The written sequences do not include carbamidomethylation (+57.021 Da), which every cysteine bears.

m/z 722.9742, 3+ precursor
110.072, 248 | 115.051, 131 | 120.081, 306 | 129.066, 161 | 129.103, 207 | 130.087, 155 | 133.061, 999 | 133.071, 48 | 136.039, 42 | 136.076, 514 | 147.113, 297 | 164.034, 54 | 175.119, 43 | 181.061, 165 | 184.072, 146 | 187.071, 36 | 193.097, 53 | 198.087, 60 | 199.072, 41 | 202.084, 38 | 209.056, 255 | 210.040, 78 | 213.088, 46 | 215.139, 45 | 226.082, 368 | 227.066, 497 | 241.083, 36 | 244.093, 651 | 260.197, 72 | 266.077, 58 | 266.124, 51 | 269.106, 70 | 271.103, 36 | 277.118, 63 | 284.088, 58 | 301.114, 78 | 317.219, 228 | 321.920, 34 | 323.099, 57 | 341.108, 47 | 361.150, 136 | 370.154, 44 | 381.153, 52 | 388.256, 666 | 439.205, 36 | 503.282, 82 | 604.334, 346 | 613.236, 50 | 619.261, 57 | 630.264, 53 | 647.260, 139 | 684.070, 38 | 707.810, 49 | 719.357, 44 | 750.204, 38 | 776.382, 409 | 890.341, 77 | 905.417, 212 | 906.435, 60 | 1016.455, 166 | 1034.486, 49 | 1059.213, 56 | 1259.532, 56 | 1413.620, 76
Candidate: DQGGYTMHQDQEGDTDAGLK at M+1 (very likely, 90%)
Formula: C87H132N26O37S
Calculated monoisotopic mass: 2164.8967 Da
Measured neutral mass: 2165.901 Da (M+1 peak)
Annotated peaks: 388.256 y(4) | 244.093 b(2) | 136.076 imm. Y | 227.066 b(2)-17 | 776.382 y(8) | 226.082 b(2)-18 | 604.334 y(6) | 147.113 y(1) | 110.072 imm. H | 317.219 y(3) | 905.417 y(9) | 129.103 y(1)-18 | 1016.455 y(10)-17 | 129.066 int AG | 130.087 y(1)-17 | 115.051 int GG | 503.282 y(5) | 301.114 b(3) | 890.341 b(8) | 1413.620 y(13) | 260.197 y(2) | 269.106 int MH | 284.088 b(3)-17 | 1259.532 y(12)-17 | 381.153 int HQD | 266.124 int HQ | 341.108 b(4)-17 | 370.154 int TMH | 719.357 y(7) | 187.071 int EG

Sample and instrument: The material is from Homo sapiens. Digested with trypsin. Acquired with HCD fragmentation.